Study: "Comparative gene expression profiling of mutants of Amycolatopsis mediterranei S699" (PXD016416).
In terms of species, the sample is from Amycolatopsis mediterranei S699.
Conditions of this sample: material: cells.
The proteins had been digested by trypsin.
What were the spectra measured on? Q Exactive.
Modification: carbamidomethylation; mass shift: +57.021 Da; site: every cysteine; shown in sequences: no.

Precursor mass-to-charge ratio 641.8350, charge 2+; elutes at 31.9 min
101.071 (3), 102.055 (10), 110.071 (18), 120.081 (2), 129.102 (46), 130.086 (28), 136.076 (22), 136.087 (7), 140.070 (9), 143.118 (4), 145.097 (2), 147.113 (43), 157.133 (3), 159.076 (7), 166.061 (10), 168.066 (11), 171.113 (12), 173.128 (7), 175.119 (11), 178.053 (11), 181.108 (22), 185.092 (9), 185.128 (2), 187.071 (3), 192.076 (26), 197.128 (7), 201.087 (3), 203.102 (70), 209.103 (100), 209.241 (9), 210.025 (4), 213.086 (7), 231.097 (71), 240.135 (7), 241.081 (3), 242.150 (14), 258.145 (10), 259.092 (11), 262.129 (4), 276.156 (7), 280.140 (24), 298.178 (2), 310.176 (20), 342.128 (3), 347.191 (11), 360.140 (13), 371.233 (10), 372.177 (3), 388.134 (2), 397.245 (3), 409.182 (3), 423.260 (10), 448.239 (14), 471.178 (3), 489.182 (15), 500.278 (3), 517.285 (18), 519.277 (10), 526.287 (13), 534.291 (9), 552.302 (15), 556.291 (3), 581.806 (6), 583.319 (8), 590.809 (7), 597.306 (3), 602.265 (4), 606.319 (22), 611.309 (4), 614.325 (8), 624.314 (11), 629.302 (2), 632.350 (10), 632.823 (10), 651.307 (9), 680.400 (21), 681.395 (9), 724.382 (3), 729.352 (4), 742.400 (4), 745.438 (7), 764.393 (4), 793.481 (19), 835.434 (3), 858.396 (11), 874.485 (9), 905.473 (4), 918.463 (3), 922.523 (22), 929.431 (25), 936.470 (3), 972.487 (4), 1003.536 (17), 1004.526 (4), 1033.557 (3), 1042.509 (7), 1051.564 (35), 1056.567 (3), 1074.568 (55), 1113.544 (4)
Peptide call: AHAEELLATAEK (0.99)
Chemical formula: C55H91N15O20 | Theoretical neutral mass: 1281.6565 Da | Share of listed intensity explained: 40% | Bond coverage: 11 of 11 | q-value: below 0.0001 | From protein: DNA repair protein RecN (RAM_30900, A0A9R0UBF2) | Species: Amycolatopsis mediterranei | Neutral mass: 1281.655 Da
Labelled peaks:
- 147.113: y1
- 276.156: y2
- 347.191: y3
- 448.239: y4
- 519.277: y5
- 745.438: y7
- 874.485: y8
- 1003.536: y9
- 1074.568: y10
- 606.319: y11++
- 209.103: b2
- 280.140: b3
- 409.182: b4
- 651.307: b6
- 764.393: b7
- 835.434: b8
- 936.470: b9
- 129.102: y1-H2O
- 130.086: y1-NH3
- 258.145: y2-H2O
- 1056.567: y10-H2O
- 597.306: y11-H2O++
- 262.129: b3-H2O
- 918.463: b9-H2O
- 181.108: a2
- 632.823: precursor-H2O++
- 372.177: int(EEL)
- 102.055: E immonium
- 110.071: H immonium
Another precursor seems to contribute: TEEEIKELYK (2+, m/z 641.33): b2 231.097, y2 310.176, b3 360.140, y3 423.260, b4 489.182, y4 552.302, b5 602.265, y5 680.400, y6 793.481, y7 922.523, b8 972.487, y8 1051.564